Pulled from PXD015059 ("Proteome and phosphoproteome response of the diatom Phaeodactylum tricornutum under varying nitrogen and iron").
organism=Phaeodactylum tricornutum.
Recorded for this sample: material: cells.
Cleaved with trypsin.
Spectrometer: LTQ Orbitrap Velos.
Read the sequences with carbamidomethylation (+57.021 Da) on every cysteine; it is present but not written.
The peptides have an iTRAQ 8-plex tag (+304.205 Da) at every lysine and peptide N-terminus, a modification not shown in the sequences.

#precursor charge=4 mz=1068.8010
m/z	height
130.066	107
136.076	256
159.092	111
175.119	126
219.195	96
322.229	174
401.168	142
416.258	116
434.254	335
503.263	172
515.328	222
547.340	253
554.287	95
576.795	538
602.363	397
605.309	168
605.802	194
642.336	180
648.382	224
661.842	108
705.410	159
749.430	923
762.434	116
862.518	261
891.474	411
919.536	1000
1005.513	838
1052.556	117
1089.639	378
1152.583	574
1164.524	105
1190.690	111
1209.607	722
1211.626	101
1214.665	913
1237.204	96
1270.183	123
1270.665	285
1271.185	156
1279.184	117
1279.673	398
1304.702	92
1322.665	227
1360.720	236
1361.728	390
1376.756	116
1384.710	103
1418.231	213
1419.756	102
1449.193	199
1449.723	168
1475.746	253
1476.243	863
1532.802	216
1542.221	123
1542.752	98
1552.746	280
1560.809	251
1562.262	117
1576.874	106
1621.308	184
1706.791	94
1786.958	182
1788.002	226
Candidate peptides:
- ELTGGENFGLDDYEPLFFHPIAEWTGLGLFSVQLR [almost certain]
Chemical formula: C193[13C]7H291N46[15N]O57
Monoisotopic mass: 4271.1522 Da
Precursor mass error: +5.3 ppm
Backbone bonds with an ion: 24 of 34
Protein match: Iron starvation induced protein (ISIP3, B7G4H8)
Species: Phaeodactylum tricornutum
Neutral mass: 4271.175 Da
Residues the ladder does not order: P15-E23, G26-L27, Q33-L34
Fragment ions:
136.076 → Imm-Y
159.092 → Imm-W
175.119 → y1
401.168 → GLDD internal
416.258 → y3
434.254 → b1
515.328 → y4
547.340 → b2
602.363 → y5
642.336 → PLFFH internal
648.382 → b3
705.410 → b4
749.430 → y6
762.434 → b5
862.518 → y7
891.474 → b6
919.536 → y8
1005.513 → b7
1089.639 → y10
1152.583 → b8
1190.690 → y11
1209.607 → b9
1214.665 → y21^2
1270.183 → y22-H2O^2
1270.665 → y22-NH3^2
1279.184 → y22^2
1360.720 → y23^2
1376.756 → y12
1418.231 → y24^2
1475.746 → y25^2
1476.243 → y25^2 iso1
1552.746 → b12
1560.809 → y27^2